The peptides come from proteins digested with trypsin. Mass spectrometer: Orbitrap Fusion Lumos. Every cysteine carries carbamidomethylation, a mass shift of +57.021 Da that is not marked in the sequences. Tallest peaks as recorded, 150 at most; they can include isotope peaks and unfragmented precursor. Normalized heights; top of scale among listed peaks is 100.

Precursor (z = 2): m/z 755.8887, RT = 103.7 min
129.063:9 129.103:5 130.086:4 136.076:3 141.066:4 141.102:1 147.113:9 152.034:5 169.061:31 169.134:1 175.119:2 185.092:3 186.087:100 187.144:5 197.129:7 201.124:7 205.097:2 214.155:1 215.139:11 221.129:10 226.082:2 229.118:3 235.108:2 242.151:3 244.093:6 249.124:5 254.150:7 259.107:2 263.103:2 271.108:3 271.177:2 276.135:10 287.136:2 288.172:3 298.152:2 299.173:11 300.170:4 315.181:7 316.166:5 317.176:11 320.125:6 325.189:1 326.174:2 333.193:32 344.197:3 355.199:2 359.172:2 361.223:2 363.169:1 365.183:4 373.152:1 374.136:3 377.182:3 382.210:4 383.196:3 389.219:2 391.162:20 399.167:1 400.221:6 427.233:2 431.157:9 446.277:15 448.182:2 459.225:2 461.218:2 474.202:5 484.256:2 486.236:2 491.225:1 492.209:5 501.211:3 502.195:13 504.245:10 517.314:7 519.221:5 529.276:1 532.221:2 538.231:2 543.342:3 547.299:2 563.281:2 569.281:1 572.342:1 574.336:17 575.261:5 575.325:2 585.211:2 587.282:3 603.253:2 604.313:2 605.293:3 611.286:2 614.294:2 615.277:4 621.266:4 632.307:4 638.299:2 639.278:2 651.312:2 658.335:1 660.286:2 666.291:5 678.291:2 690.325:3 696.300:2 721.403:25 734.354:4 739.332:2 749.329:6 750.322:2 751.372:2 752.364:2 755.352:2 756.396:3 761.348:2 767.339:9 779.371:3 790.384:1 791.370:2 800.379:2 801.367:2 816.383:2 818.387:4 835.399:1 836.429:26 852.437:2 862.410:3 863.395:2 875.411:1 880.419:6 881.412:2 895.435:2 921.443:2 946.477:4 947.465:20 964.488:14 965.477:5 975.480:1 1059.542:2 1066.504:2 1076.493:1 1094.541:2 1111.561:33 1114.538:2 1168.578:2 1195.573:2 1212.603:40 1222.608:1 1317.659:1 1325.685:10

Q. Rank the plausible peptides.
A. GQITFQDFGALWK
Estimated probability: 99%

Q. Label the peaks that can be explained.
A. 129.103 -> y_1-H2O, 130.086 -> y_1-NH3, 147.113 -> y_1, 169.061 -> b_2-NH3, 186.087 -> b_2, 187.144 -> internal IT-CO, 197.129 -> internal IT-H2O, 205.097 -> internal FG, 214.155 -> internal QI-CO, 215.139 -> internal IT, 221.129 -> internal TF-CO, 235.108 -> internal DF-CO, 242.151 -> internal QI, 244.093 -> internal QD, 249.124 -> internal TF, 263.103 -> internal DF, 271.177 -> a_3, 276.135 -> internal FQ, 299.173 -> b_3, 300.170 -> internal LW, 315.181 -> y_2-H2O, 316.166 -> y_2-NH3, 320.125 -> internal DFG, 333.193 -> y_2, 359.172 -> internal TFQ-H2O, 377.182 -> internal TFQ, 382.210 -> b_4-H2O, 383.196 -> b_4-NH3, 389.219 -> internal FGAL, 391.162 -> internal FQD, 400.221 -> b_4, 446.277 -> y_3, 448.182 -> internal QDFG, 492.209 -> internal TFQD, 517.314 -> y_4, 529.276 -> b_5-H2O, 538.231 -> internal FQDF, 574.336 -> y_5, 721.403 -> y_6, 790.384 -> b_7, 836.429 -> y_7, 946.477 -> y_8-H2O, 947.465 -> y_8-NH3, 964.488 -> y_8, 1094.541 -> y_9-NH3, 1111.561 -> y_9, 1195.573 -> y_10-NH3, 1212.603 -> y_10, 1325.685 -> y_11